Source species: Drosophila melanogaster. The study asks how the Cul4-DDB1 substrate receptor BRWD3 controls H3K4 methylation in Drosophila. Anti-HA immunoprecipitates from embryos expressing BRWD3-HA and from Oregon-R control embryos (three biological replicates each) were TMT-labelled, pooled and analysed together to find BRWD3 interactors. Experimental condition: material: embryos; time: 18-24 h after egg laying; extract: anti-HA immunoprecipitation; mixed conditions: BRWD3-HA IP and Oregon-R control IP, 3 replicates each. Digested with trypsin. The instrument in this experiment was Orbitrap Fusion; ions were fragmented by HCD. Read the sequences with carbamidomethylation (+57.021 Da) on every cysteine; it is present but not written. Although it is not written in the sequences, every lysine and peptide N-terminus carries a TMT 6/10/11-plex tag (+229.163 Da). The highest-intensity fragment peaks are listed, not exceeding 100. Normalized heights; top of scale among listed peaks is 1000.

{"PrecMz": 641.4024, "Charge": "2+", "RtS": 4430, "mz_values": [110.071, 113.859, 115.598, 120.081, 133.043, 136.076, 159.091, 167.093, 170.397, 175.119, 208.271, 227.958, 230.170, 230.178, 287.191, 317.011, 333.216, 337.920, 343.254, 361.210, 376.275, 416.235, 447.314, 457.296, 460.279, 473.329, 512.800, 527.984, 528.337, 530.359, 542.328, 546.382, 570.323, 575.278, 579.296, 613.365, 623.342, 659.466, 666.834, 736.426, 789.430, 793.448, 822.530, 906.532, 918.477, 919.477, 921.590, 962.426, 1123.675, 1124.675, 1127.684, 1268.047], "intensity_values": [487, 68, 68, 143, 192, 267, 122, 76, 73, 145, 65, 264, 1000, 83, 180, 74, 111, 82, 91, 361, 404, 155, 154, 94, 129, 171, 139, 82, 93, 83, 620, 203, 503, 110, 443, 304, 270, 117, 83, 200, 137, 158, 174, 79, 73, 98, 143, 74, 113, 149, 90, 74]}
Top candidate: MVYLGIK
Confidence: 0.99
Elemental formula: C55[13C]8H106N10[15N]2O13S
Backbone bonds with an ion: 6 of 6
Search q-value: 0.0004
Order not fixed by the main ion series: none
Fragment annotation: immonium Y = 136.076, tag ion = 230.170, a1 = 333.216, b1 = 361.210, y1 = 376.275, b2 = 460.279, y3 = 546.382, b3 = 623.342, y4 = 659.466, b4 = 736.426, b5 = 793.448, y5 = 822.530, b6 = 906.532, y6 = 921.590